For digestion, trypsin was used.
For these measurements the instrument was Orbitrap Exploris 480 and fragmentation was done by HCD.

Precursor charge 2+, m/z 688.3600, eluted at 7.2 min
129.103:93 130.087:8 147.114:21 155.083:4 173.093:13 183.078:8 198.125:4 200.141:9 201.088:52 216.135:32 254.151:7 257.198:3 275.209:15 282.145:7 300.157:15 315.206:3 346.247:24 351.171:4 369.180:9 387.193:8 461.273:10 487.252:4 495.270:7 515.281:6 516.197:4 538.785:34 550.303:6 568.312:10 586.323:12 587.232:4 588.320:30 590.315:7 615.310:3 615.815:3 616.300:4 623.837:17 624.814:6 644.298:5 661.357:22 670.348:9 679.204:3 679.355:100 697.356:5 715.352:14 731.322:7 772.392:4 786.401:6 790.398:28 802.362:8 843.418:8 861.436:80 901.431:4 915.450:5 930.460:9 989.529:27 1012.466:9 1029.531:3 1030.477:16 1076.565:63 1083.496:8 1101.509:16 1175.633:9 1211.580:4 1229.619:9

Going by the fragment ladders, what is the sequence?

The neutral mass calculated from the precursor m/z 688.3600 and charge 2+ is 1374.705 Da.

y-ion series, C-terminus onward, starting at 19.018 (water plus a proton):
y1 147.114: +128.096 = K
y2 275.209: +128.095 = K
y3 346.247: +71.038 = A
y4 461.273: +115.026 = D
y5 590.315: +129.042 = E
y6 661.357: +71.042 = A
y7 790.398: +129.041 = E
y8 861.436: +71.038 = A
y9 989.529: +128.093 = K
y10 1076.565: +87.036 = S
y11 1175.633: +99.068 = V
Final y -> MH+: 200.08 = perhaps A + E, or C + P (order unknown)

b series, N-terminal end first, starting from the mass of a proton (1.007):
b2 201.088: +200.081 = perhaps A + E, or C + P (order unknown)
b3 300.157: +99.069 = V
b4 387.193: +87.036 = S
b5 515.281: +128.088 = K
b6 586.323: +71.042 = A
b8 786.401: +200.078 = perhaps A + E, or C + P (order unknown)
b9 915.450: +129.049 = E
b10 1030.477: +115.027 = D
b11 1101.509: +71.032 = A
b12 1229.619: +128.110 = K
Delta mass, final b ion to full peptide (MH+ minus water): 128.08 = K

These steps get as far as [200.081 Da]VSKAEAEDAKK, leaving the gaps open.

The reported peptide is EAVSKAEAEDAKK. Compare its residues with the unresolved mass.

The gap of 200.081 is EA, calculated 200.080.
The whole peptide comes to 1374.699 Da, against 1374.705 measured.

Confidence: 99%
Interpreted peaks: 679.36 [parent-H2O++], 129.10 [y1-H2O], 861.44 [y8], 1076.57 [y10], 201.09 [b2], 538.79 [y10++], 216.14 [int. SK], 588.32 [y11++], 790.40 [y7], 989.53 [y9], 346.25 [y3], 661.36 [y6], 147.11 [y1], 623.84 [y12++], 1030.48 [b10], 1101.51 [b11], 275.21 [y2], 300.16 [b3], 173.09 [a2], 586.32 [b6], 568.31 [b6-H2O], 461.27 [y4], 1175.63 [y11], 369.18 [b4-H2O], 200.14 [int. KA], 1229.62 [b12], 1012.47 [b10-H2O], 130.09 [y1-NH3], 1083.50 [b11-H2O], 843.42 [y8-H2O], 387.19 [b4], 183.08 [b2-H2O], 282.15 [b3-H2O], 590.32 [y5], 495.27 [y9++], 515.28 [b5], 786.40 [b8], 915.45 [b9], 697.36 [b7-H2O], 198.13 [int. SK-H2O], 772.39 [y7-H2O], 315.21 [int. VSK], 615.82 [b12++ M+1], 615.31 [b12++], 257.20 [y2-H2O]